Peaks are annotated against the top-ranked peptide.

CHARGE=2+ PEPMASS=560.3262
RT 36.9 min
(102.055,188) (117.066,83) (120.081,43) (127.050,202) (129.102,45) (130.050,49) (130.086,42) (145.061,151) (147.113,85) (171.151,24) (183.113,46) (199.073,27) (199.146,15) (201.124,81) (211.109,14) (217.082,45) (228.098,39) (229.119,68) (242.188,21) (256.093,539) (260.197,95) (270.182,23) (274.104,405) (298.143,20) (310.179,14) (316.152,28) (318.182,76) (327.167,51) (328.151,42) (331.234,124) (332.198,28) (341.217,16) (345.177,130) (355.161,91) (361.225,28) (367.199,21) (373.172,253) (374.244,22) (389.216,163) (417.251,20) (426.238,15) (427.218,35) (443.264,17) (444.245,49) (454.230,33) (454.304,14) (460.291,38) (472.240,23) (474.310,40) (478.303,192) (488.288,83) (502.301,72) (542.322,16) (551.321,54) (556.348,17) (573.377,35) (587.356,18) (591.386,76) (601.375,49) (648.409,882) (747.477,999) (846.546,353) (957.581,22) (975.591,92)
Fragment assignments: 147.113 is y1, 260.197 is y2, 331.234 is y3, 478.303 is y4, 591.386 is y5, 648.409 is y6, 747.477 is y7, 374.244 is y7(2+), 846.546 is y8, 975.591 is y9, 145.061 is b2, 274.104 is b3, 373.172 is b4, 472.240 is b5, 129.102 is y1-H2O, 130.086 is y1-NH3, 242.188 is y2-H2O, 460.291 is y4-H2O, 957.581 is y9-H2O, 127.050 is b2-H2O, 256.093 is b3-H2O, 355.161 is b4-H2O, 454.230 is b5-H2O, 117.066 is a2, 345.177 is a4, 444.245 is a5, 551.321 is parent-H2O(2+), 171.151 is internal-VV-CO, 199.073 is internal-SE-H2O, 199.146 is internal-VV, 201.124 is internal-EV-CO, 211.109 is internal-EV-H2O, 217.082 is internal-SE, 229.119 is internal-EV, 270.182 is internal-VGL, 298.143 is internal-SEV-H2O, 316.152 is internal-SEV, 318.182 is internal-GLF, 332.198 is internal-LFA, 389.216 is internal-GLFA, 417.251 is internal-VGLF, 102.055 is imm E, 120.081 is imm F
Best match: GSEVVGLFALK
Conf.: 0.99
Monoisotopic mass: 1118.6336 Da; Explained intensity: 89%; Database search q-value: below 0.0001; Protein's organism: Cellulophaga lytica; Measured neutral mass: 1118.638 Da; Residues whose order the peaks leave open: G1-S2

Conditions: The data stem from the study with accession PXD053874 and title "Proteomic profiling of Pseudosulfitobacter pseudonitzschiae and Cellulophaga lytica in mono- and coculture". Species listed for the study: Cellulophaga lytica and Pseudosulfitobacter pseudonitzschiae. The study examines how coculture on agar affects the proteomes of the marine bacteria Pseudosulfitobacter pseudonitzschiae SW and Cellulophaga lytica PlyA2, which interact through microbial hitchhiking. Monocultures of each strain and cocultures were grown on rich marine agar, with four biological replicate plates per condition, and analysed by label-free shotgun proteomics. Conditions of this sample: material: cells from agar colonies; medium: RMAR agar (1.2% agar). Protease used: trypsin. The instrument in this experiment was Orbitrap Exploris 480; ions were fragmented by HCD.